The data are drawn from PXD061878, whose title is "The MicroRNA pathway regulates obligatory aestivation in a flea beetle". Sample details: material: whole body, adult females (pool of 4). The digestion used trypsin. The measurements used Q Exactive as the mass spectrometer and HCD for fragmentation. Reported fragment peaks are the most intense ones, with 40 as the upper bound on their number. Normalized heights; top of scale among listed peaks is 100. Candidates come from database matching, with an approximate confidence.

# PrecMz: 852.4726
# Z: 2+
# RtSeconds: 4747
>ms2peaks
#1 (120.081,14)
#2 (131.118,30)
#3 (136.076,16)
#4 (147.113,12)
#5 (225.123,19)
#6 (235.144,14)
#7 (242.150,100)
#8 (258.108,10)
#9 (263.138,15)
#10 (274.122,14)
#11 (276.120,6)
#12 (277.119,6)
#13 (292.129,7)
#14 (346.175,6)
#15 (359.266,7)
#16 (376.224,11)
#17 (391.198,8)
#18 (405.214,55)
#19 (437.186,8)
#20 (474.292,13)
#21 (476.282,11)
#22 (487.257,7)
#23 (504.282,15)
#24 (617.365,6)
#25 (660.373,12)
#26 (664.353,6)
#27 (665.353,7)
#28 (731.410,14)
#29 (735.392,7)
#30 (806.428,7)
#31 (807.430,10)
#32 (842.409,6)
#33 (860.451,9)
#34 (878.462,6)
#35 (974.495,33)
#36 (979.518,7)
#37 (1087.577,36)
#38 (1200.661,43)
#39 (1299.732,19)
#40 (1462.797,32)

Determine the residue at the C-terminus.
Residue: lysine (K).

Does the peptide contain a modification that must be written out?
No modification to report.

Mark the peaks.
147.113 is y1, 359.266 is y3, 474.292 is y4, 660.373 is y5, 731.410 is y6, 860.451 is y7, 974.495 is y8, 1087.577 is y9, 1200.661 is y10, 1299.732 is y11, 1462.797 is y12, 242.150 is b2, 405.214 is b3, 504.282 is b4, 617.365 is b5, 225.123 is b2-NH3, 487.257 is b4-NH3, 235.144 is int. YV-CO, 263.138 is int. YV, 292.129 is int. QY, 376.224 is int. YVL, 391.198 is int. QYV, 136.076 is Imm-Y

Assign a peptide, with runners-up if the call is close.
LQYVLLNEAWDLVK
Estimated confidence: 99%
Other contenders: -

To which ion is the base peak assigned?
The signal at m/z 242.150 corresponds to b2, namely the first 2 residues (LQ), charge 1+.

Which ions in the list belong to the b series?
b2, b3, b4 and b5.

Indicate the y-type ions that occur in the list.
y1, y3, y4, y5, y6, y7, y8, y9, y10, y11 and y12.

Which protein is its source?
3-hydroxyacyl-CoA dehydrogenase (PSYICH_LOCUS10169, A0A9P0D389), residues 195 to 208.